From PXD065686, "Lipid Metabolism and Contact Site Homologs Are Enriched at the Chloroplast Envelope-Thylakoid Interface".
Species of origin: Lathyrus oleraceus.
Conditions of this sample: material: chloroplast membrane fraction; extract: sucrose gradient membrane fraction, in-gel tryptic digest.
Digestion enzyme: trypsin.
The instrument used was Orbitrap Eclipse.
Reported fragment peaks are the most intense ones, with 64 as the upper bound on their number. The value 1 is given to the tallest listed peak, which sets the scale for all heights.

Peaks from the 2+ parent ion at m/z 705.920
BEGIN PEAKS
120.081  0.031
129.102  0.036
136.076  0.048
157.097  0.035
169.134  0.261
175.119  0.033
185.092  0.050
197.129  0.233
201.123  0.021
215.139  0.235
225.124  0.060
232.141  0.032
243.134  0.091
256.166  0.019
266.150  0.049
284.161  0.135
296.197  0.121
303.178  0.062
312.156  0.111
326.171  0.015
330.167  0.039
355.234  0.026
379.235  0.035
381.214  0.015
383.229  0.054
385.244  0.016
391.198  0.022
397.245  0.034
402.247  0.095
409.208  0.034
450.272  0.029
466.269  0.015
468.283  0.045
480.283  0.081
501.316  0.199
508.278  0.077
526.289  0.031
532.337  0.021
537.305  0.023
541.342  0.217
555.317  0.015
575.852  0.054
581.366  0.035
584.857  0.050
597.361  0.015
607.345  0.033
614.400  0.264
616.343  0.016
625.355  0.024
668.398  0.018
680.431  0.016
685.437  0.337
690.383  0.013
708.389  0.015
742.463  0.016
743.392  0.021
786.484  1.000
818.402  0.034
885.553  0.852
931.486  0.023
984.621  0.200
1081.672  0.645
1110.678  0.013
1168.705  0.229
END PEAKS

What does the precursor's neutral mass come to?
1409.825 Da, found by subtracting 1.00728 from the m/z and multiplying the difference by 2.

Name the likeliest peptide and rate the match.
ELSPVVTAIVVAGR, probability 99%

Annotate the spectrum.
int(SP-CO) (157.097); int(PV-CO) (169.134); y1+ (175.119); int(SP) (185.092); int(PV) (197.129); int(LS) (201.123); a2+ (215.139); b2-H2O+ (225.124); y2+ (232.141); b2+ (243.134); int(SPV-H2O) (266.150); int(SPV) (284.161); int(PVV) (296.197); y3+ (303.178); b3-H2O+ (312.156); b3+ (330.167); int(SPVV) (383.229); int(VTAI) (385.244); int(LSPV) (397.245); y4+ (402.247); b4-H2O+ (409.208); int(PVVTA) (468.283); y5+ (501.316); b5-H2O+ (508.278); b5+ (526.289); y11-H2O++ (532.337); y11++ (541.342); y12-H2O++ (575.852); int(PVVTAI) (581.366); y12++ (584.857); a6+ (597.361); b6-H2O+ (607.345); y6+ (614.400); b6+ (625.355); y7+ (685.437); b7-H2O+ (708.389); y8+ (786.484); y9+ (885.553); y10+ (984.621); y11+ (1081.672); y12+ (1168.705)

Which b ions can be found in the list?
b2, b3, b5 and b6.